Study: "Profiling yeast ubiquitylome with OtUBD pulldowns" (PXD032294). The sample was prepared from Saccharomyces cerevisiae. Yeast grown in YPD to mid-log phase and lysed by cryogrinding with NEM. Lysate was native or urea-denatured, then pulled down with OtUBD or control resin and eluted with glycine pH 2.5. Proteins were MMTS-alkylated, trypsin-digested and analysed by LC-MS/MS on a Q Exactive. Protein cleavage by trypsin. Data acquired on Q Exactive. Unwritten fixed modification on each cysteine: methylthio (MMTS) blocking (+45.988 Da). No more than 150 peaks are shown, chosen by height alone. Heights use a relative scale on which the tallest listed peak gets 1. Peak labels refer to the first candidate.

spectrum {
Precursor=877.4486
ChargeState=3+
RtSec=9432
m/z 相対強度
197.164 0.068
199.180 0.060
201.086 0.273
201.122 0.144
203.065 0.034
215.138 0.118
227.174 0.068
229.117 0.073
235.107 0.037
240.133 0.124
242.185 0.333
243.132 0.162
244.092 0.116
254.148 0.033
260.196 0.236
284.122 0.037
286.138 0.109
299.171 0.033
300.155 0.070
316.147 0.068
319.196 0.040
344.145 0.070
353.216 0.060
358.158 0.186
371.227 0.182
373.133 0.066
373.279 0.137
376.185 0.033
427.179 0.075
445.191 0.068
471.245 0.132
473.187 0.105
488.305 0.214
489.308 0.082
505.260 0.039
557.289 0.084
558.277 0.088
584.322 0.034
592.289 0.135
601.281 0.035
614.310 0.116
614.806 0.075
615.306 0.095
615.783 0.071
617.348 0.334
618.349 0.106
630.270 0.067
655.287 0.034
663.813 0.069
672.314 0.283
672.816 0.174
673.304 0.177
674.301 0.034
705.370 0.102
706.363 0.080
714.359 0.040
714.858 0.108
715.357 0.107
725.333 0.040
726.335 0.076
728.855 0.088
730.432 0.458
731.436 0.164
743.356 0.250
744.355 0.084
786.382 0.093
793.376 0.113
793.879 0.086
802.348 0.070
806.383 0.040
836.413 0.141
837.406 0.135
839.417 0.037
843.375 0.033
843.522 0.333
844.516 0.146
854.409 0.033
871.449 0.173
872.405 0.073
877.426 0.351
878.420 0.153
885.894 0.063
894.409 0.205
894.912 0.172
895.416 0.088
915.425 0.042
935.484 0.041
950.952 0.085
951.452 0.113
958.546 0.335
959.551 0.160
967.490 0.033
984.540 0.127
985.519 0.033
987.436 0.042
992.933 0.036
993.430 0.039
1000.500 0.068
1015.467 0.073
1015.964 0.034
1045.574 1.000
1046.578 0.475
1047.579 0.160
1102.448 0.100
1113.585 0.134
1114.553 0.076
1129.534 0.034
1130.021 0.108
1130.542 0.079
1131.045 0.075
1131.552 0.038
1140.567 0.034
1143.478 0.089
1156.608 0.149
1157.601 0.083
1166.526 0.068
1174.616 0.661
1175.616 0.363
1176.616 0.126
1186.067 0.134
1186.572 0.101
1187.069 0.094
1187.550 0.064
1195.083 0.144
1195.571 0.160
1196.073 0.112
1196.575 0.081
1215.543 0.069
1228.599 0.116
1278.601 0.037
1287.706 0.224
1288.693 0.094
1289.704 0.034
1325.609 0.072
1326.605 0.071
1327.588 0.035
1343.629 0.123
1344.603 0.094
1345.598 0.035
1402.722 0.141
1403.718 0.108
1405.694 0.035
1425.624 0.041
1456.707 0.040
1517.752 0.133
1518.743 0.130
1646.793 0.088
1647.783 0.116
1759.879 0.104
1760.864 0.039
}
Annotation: 199.180: LL-CO internal, 201.122: DL-CO internal, 203.065: SD internal, 215.138: LE-CO internal, 227.174: LL internal, 229.117: DL internal, 242.185: b2+, 243.132: LE internal, 244.092: EN internal, 260.196: y2+, 316.147: SDL internal, 344.145: DDL internal, 353.216: b3-H2O+, 358.158: LED internal, 371.227: b3+, 373.133: ENE internal, 373.279: y3+, 445.191: DLES internal, 471.245: DLLE internal, 473.187: LEDD internal, 488.305: y4+, 489.308: y4+ iso1, 557.289: b9++, 614.310: b5+, 617.348: y5+, 618.349: y5+ iso1, 672.314: b11++, 672.816: b11++ iso1, 715.357: a6+, 726.335: b6-NH3+, 728.855: b12++, 730.432: y6+, 731.436: y6+ iso1, 743.356: b6+, 744.355: b6+ iso1, 793.376: b13++, 793.879: b13++ iso1, 843.522: y7+, 871.449: b7+, 885.894: b15-NH3++, 894.409: b15++, 894.912: b15++ iso1, 895.416: b15++ iso2, 935.484: y16-H2O++, 950.952: b16++, 951.452: b16++ iso1, 958.546: y8+, 959.551: y8+ iso1, 984.540: b8+, 1000.500: y17-NH3++, 1045.574: y9+, 1046.578: y9+ iso1, 1047.579: y9+ iso2, 1113.585: b9+, 1129.534: b19++, 1130.542: y19++, 1131.045: y19++ iso1, 1131.552: y19++ iso2, 1156.608: y10-H2O+, 1157.601: y10-H2O+ iso1, 1174.616: y10+, 1175.616: y10+ iso1, 1176.616: y10+ iso2, 1186.067: b20++, 1186.572: b20++ iso1, 1187.069: b20++ iso2, 1195.083: y20++, 1228.599: b10+, 1287.706: y11+, 1325.609: b11-H2O+, 1326.605: b11-H2O+ iso1, 1343.629: b11+, 1402.722: y12+, 1403.718: y12+ iso1, 1456.707: b12+, 1517.752: y13+, 1518.743: y13+ iso1, 1646.793: y14+, 1647.783: y14+ iso1, 1759.879: y15+
Best candidate: LKENEEKLEDDLESDLLEDIIK
Probability correct: 99%
Elemental formula: C113H188N26O45; Calculated mass: 2629.3222 Da; Error: +0.7 ppm; Explained intensity: 70%; Cleavages seen: 18 of 21; From protein: N-terminal acetyltransferase A complex catalytic subunit ARD1 (ARD1, P07347); Location: 209-230; Protein's organism: Saccharomyces cerevisiae; Order not shown by the fragments: L1-K2, N4-E5, I21-K22